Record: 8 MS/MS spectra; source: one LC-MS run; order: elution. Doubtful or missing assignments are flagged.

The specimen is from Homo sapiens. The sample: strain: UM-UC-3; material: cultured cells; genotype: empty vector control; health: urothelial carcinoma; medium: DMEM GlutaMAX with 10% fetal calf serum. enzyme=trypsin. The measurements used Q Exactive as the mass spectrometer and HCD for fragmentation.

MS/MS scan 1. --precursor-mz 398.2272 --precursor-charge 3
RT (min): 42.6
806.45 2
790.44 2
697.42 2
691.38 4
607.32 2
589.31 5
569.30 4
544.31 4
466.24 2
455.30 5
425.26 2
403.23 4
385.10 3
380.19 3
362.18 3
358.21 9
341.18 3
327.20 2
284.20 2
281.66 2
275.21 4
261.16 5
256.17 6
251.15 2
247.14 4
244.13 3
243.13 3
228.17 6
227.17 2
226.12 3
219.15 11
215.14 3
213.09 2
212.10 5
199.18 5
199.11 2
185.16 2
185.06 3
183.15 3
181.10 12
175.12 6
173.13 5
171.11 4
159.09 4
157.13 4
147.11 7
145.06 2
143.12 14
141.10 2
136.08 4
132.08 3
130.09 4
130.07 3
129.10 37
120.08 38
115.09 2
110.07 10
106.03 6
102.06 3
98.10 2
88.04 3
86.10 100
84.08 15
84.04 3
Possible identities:
1) [Carbamidomethyl]-VVFVFGPDKK - likely, 70%
Matched peaks: 147.11 is y1, 275.21 is y2, 544.31 is y5, 691.38 is y6, 256.17 is b2, 403.23 is b3, 130.09 is y1-NH3, 129.10 is a1, 228.17 is a2, 341.18 is PDK internal, 84.08 is imm(K-NH3), 88.04 is imm(D), 120.08 is imm(F)

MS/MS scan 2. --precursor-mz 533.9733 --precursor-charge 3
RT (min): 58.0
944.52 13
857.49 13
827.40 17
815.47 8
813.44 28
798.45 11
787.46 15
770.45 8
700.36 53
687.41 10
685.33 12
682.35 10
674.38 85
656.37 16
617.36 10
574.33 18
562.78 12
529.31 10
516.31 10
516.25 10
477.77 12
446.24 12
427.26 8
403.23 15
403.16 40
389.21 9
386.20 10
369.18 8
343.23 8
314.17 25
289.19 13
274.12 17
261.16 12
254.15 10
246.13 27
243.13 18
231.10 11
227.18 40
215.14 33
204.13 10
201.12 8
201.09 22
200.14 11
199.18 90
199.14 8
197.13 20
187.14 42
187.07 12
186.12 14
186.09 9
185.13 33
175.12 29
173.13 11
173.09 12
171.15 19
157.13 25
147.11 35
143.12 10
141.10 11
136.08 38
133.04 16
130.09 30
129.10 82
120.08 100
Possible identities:
1) [Carbamidomethyl]-KQSLGELIGTLNAAK - toss-up, 60%
2) K[Carbamidomethyl]QSLGELIGTLNAAK - long shot, 15%
Matched peaks for the leading candidate: 147.11 is y1, 289.19 is y3, 403.23 is y4, 516.31 is y5, 617.36 is y6, 674.38 is y7, 787.46 is y8, 186.12 is b1, 700.36 is b6, 813.44 is b7, 656.37 is b12++, 129.10 is y1-H2O, 130.09 is y1-NH3, 200.14 is y2-H2O, 201.12 is y2-NH3, 386.20 is y4-NH3, 682.35 is b6-H2O

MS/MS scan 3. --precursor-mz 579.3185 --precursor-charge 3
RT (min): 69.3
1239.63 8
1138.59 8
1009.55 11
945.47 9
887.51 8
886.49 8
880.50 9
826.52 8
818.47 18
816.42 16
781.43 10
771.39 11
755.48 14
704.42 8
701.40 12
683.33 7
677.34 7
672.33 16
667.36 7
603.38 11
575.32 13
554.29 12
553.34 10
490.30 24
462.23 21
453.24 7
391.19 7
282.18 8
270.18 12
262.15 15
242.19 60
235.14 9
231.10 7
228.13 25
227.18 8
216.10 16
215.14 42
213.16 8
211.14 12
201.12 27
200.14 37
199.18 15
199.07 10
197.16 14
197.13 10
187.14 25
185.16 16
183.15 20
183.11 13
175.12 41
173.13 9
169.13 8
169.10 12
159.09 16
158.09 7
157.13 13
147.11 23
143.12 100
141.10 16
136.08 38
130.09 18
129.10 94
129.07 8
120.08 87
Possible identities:
1) [Carbamidomethyl]-KGTDVNVFNTILTTR - toss-up, 40%
2) KGTD[Carbamidomethyl]VNVFNTILTTR - long shot, 25%
3) K[Carbamidomethyl]GTDVNVFNTILTTR - long shot, 5%
Matched peaks for the leading candidate: 175.12 is y1, 490.30 is y4, 603.38 is y5, 704.42 is y6, 818.47 is y7, 672.33 is b6, 771.39 is b7, 158.09 is y1-NH3, 120.08 is imm(F)

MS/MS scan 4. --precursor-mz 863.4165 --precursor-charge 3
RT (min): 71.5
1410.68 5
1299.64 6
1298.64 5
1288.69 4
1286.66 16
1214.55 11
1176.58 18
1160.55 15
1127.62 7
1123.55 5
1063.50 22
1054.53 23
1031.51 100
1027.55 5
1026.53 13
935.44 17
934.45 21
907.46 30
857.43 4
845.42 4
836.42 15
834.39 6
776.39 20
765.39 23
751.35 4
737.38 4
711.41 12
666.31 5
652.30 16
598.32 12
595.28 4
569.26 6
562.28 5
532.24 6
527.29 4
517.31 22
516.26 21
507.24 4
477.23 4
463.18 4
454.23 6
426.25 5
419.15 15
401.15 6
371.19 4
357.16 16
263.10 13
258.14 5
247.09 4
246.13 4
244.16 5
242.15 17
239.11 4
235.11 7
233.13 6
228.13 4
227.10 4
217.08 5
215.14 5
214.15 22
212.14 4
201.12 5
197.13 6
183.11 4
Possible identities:
1) [Carbamidomethyl]-LASGEHIAAFC[Carbamidomethyl]LTEPASGSDAASIR - likely, 70%
Matched peaks: 517.31 is y5, 776.39 is y8, 934.45 is y10, 1031.51 is y11, 516.26 is y11++, 1160.55 is y12, 242.15 is b2, 652.30 is b6, 765.39 is b7, 836.42 is b8, 907.46 is b9, 454.23 is b9++, 1054.53 is b10, 1214.55 is b11, 935.44 is b18++, 1410.68 is b13-H2O, 214.15 is a2, 183.11 is SI-H2O internal, 197.13 is LT-H2O internal, 201.12 is SI internal, 215.14 is LT internal, 227.10 is EP internal

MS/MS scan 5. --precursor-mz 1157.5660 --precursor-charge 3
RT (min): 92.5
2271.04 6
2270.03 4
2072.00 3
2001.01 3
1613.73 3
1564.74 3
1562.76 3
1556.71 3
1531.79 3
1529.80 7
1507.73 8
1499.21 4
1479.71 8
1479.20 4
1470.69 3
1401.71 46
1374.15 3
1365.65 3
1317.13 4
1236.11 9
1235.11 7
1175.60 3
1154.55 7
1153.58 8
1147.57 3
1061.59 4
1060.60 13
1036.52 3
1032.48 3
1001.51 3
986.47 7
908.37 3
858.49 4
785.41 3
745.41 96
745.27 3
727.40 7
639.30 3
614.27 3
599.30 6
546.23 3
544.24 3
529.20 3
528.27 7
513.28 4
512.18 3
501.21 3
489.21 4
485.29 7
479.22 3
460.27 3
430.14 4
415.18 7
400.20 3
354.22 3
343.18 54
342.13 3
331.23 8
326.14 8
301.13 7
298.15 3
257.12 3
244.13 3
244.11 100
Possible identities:
1) GWVLGPNNYYSFASQQQKPEDTTIPSTELAK as its M+1 isotope - toss-up, 55%
2) GWVLGPNN[Deamidated]YYSFASQQQKPEDTTIPSTELAK - long shot, 25%
3) GWVLGPN[Deamidated]NYYSFASQQQKPEDTTIPSTELAK - long shot, 5%
Matched peaks for the leading candidate: 331.23 is y3, 460.27 is y4, 745.41 is y7, 858.49 is y8, 1060.60 is y10, 1175.60 is y11, 1401.71 is y13, 1529.80 is y14, 2001.01 is y18, 1036.52 is y19++, 1153.58 is y21++, 1235.11 is y22++, 1479.20 is y26++, 1507.73 is y27++, 244.11 is b2, 343.18 is b3, 513.28 is b5, 1556.71 is b14, 727.40 is y7-H2O, 1470.69 is y26-NH3++, 1499.21 is y27-NH3++, 485.29 is a5, 257.12 is QQ internal, 326.14 is PNN internal, 342.13 is PED internal, 415.18 is PSTE internal, 489.21 is PNNY internal, 528.27 is PSTEL internal, 599.30 is PSTELA internal, 1479.71 is y26++ 13C

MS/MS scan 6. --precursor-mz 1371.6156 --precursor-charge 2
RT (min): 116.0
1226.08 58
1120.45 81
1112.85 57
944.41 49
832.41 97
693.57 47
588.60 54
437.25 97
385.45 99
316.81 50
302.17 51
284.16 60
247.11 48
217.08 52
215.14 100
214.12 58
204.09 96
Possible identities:
1) SESEMETDSGVPQNTGMKNEKTANR as its M+2 isotope - toss-up, 55%
Matched peaks: 832.41 is y7, 217.08 is b2

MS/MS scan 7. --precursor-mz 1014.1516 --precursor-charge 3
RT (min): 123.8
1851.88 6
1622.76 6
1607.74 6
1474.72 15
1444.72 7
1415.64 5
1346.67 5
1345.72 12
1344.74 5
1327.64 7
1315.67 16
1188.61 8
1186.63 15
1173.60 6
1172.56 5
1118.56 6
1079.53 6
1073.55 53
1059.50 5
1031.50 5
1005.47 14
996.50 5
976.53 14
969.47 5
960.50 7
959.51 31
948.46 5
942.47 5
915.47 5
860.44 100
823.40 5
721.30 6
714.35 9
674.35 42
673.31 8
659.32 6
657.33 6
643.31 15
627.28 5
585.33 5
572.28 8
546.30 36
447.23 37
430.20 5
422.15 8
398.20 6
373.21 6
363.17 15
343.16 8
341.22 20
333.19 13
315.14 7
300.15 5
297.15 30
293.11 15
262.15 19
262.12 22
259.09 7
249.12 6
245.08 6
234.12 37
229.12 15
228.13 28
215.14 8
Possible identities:
1) [Carbamidomethyl]-GFTPAQFQAALDEYEELNVWQVNASR - likely, 65%
Matched peaks: 262.15 is y2, 333.19 is y3, 447.23 is y4, 546.30 is y5, 674.35 is y6, 860.44 is y7, 959.51 is y8, 1073.55 is y9, 1186.63 is y10, 1315.67 is y11, 1444.72 is y12, 262.12 is b2, 363.17 is b3, 659.32 is b6, 1005.47 is b9, 430.20 is y4-NH3, 657.33 is y6-NH3, 942.47 is y8-NH3, 714.35 is y12-NH3++, 1059.50 is b10-NH3, 1172.56 is b11-NH3, 1415.64 is b13-H2O, 234.12 is a2, 228.13 is LN internal, 229.12 is LD internal, 245.08 is DE internal, 249.12 is FT internal, 259.09 is EE internal, 293.11 is EY internal, 297.15 is PAQ internal, 300.15 is ALD internal, 315.14 is WQ internal, 398.20 is TPAQ internal, 422.15 is EYE internal, 572.28 is PAQFQ internal

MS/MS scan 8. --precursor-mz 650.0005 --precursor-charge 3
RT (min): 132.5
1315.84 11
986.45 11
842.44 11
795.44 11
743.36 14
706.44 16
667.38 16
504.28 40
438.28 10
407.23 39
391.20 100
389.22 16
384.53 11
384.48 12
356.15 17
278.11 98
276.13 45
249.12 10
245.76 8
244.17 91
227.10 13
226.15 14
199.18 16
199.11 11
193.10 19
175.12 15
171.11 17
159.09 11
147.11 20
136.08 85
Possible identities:
1) [Carbamidomethyl]-YGLIPEEFFQFLYPK - likely, 75%
Matched peaks: 147.11 is y1, 244.17 is y2, 407.23 is y3, 667.38 is y5, 795.44 is y6, 278.11 is b2, 391.20 is b3, 504.28 is b4, 226.15 is y2-H2O, 389.22 is y3-H2O, 193.10 is a1, 171.11 is GL internal, 199.11 is PE-CO internal, 227.10 is PE internal, 276.13 is FQ internal, 356.15 is PEE internal, 136.08 is imm(Y)